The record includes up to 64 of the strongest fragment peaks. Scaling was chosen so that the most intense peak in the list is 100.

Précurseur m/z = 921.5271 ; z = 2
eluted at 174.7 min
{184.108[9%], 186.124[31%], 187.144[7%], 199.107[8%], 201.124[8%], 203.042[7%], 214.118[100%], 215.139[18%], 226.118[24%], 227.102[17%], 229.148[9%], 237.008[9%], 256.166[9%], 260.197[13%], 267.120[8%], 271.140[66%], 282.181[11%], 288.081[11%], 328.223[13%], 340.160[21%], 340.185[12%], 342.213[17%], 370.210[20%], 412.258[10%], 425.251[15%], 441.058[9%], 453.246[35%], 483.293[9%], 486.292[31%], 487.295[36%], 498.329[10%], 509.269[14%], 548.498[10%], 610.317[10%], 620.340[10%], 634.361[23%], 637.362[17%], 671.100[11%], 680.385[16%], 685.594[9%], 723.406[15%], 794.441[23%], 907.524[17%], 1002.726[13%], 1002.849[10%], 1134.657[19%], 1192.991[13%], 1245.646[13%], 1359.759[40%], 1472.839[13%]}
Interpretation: NVGVLPQNILALTFTNK [near certain, 99%]
Mods: none; Formula: C84H140N22O24; Monoisotopic mass: 1841.0411 Da; Mass error: -0.8 ppm; Share of listed intensity explained: 61%; Observed mass: 1841.040 Da; Stretches of unproven order: N1-V2, P6-Q7, N8-I9, F14-K17
Peak annotations: 186.12 a2, 187.14 internal LT-CO, 214.12 b2, 215.14 internal LT, 226.12 internal PQ, 256.17 internal VGV, 271.14 b3, 340.16 internal PQN, 342.21 a4, 370.21 b4, 412.26 internal NILA, 453.25 internal LPQN, 483.29 b5, 509.27 y4, 610.32 y5, 637.36 internal PQNILA, 680.39 y12++, 723.41 y6, 794.44 y7, 907.52 y8, 1134.66 y10, 1359.76 y12, 1472.84 y13

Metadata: organism=Chlorobaculum tepidum TLS. Recorded for this sample: material: whole cell lysate; time: 40 hours post incubation. Digestion: trypsin. Dissociation method: HCD.